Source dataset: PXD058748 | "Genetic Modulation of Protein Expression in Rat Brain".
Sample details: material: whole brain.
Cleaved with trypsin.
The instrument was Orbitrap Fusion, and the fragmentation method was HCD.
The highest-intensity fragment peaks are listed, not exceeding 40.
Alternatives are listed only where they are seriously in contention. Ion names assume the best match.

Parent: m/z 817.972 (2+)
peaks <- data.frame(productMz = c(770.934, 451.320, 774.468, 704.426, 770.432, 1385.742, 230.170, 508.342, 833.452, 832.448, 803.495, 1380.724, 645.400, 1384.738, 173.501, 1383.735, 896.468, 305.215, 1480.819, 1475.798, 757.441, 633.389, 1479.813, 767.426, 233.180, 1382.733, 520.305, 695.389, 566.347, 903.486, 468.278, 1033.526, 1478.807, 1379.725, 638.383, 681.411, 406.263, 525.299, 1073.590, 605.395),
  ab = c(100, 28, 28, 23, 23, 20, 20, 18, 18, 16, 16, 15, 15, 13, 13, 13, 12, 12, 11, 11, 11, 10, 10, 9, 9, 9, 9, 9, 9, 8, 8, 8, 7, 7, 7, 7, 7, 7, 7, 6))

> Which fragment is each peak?
y1: 451.320
y2: 566.347
y3: 695.389
y4: 832.448
b1: 406.263
b2: 520.305
b3: 633.389
b4: 704.426
b5: 803.495
a3: 605.395
whole tag: 305.215
y4 13C: 833.452

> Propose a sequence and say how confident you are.
* (tmtpro)-TNLAVHEDK(tmtpro)	99%

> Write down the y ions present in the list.
y1, y2, y3 and y4.

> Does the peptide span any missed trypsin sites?
There are none.